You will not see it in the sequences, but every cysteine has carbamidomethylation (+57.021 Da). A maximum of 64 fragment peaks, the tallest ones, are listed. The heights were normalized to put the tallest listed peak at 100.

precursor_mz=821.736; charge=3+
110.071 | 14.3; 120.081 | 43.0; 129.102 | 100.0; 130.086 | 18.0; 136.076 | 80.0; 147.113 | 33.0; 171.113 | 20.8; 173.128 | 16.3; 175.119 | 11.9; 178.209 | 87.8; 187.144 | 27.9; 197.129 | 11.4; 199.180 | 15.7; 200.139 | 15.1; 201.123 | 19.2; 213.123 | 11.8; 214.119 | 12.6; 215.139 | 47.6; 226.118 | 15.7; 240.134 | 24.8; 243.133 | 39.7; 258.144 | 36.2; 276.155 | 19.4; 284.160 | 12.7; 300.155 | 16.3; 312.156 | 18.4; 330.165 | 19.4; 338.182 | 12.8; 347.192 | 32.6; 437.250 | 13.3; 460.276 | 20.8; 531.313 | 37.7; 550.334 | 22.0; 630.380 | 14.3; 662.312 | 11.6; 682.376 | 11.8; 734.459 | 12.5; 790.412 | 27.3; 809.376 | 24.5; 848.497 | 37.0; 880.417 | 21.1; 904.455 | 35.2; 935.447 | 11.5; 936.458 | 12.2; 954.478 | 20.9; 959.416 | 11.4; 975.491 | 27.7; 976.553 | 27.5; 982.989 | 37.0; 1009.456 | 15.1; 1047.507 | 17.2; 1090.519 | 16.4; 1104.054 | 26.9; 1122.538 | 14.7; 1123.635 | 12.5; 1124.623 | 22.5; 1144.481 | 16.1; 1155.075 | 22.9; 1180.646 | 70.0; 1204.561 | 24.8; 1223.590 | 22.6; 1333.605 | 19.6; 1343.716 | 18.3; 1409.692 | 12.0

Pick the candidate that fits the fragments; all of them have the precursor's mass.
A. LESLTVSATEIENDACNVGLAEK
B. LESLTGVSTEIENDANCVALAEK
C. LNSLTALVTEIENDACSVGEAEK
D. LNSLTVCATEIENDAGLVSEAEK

Final answer: B, LESLTGVSTEIENDANCVALAEK.

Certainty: 0.99
Peak assignments: 129.102 y1-H2O, 130.086 y1-NH3, 147.113 y1, 215.139 a2, 243.133 b2, 258.144 y2-H2O, 276.155 y2, 312.156 b3-H2O, 330.165 b3, 347.192 y3, 460.276 y4, 531.313 y5, 630.380 y6, 682.376 b7-H2O, 790.412 y7, 904.455 y8, 975.491 y9, 1090.519 y10, 1204.561 y11, 1333.605 y12